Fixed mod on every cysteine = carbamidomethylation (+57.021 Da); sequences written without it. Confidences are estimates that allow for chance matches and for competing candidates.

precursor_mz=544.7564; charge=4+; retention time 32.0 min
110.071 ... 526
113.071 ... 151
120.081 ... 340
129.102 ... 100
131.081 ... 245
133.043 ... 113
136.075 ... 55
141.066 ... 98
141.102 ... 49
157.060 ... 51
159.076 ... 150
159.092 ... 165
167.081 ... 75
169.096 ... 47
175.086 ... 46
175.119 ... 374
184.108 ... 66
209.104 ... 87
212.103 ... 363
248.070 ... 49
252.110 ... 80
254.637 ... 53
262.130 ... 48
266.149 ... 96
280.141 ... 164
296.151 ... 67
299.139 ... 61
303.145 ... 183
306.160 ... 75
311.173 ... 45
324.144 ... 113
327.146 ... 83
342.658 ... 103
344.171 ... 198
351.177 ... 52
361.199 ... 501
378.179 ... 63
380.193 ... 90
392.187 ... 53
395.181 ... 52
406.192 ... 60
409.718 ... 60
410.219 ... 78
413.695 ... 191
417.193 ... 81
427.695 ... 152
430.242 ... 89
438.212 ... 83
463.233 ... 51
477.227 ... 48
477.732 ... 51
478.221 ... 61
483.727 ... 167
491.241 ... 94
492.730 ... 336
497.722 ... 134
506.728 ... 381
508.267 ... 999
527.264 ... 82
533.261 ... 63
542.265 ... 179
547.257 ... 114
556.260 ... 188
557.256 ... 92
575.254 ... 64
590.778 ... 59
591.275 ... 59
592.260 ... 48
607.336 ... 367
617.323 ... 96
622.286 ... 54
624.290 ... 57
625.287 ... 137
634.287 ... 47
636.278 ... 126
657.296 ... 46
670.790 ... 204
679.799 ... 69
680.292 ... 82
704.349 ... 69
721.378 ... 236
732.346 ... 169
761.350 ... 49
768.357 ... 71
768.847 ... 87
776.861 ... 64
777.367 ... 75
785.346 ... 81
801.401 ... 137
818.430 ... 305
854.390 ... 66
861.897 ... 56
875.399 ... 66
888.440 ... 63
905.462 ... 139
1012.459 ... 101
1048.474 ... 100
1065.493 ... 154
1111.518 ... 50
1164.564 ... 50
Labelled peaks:
175.119,y1
361.199,y2
508.267,y3
254.637,y3²⁺
607.336,y4
721.378,y5
818.430,y6
409.718,y6²⁺
905.462,y7
1065.493,y8
1164.564,y9
776.861,y13²⁺
159.076,b2
438.212,b5
624.290,b6
761.350,b7
875.399,b9
1012.459,b10
506.728,b10²⁺
1111.518,b11
556.260,b11²⁺
636.278,b12²⁺
679.799,b13²⁺
785.346,b15²⁺
344.171,y2-NH3
491.241,y3-NH3
704.349,y5-NH3
801.401,y6-NH3
888.440,y7-NH3
1048.474,y8-NH3
768.357,y13-NH3²⁺
141.066,b2-H2O
212.103,b3-H2O
497.722,b10-H2O²⁺
547.257,b11-H2O²⁺
670.790,b13-H2O²⁺
131.081,a2
209.104,int. AH
248.070,int. CS
252.110,int. HGG
280.141,int. AAH
296.151,int. HW-CO
311.173,int. PNV
324.144,int. HW
351.177,int. GGHV
395.181,int. AHW
110.071,immonium H
120.081,immonium F
133.043,immonium C(cam)
159.092,immonium W
777.367,y13²⁺ 13C
Candidate: GTAAHWHGGHVCSPNVFWR
Posterior probability: 0.99
Other contenders: none
PTMs: only the fixed ones
Monoisotopic mass: 2174.9969 Da
Cleavages seen: 14 of 18
Observed mass: 2174.996 Da

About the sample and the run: Experimental condition: run type: standard. Fragmented using HCD. These are synthetic peptides, not a digest.